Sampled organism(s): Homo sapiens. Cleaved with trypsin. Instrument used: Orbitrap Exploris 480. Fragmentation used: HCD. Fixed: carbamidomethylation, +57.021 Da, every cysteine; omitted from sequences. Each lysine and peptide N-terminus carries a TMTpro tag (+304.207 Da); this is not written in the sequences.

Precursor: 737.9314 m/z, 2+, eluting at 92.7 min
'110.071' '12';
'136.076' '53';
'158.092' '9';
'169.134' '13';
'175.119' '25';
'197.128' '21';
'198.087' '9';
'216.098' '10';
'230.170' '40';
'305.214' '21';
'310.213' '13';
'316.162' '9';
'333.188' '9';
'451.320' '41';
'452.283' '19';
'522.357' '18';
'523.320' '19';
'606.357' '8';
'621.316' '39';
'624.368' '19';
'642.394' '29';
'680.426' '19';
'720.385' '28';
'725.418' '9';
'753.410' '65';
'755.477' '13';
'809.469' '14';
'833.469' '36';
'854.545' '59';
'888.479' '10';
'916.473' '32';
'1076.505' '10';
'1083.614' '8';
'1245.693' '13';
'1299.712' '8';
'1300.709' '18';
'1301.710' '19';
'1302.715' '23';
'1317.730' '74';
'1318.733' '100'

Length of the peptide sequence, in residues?
Number of residues: 11.

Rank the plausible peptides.
SNDVLPVITGR
Estimated probability: 99%
Also possible: nothing close

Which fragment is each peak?
854.545 y8, 621.316 b3, 833.469 b5, 642.394 y6, 720.385 b4, 175.119 y1, 305.214 intact tag, 755.477 y7, 310.213 int VLP, 158.092 y1-17, 316.162 y3-17, 333.188 y3, 1083.614 y10
Likely co-fragmented peptide: FATEYCNTIEGTAK (3+, m/z 738.39): 451.320 y1, 522.357 y2, 523.320 b2, 624.368 b3, 680.426 y4, 753.410 b4, 809.469 y5, 916.473 b5, 1076.505 b6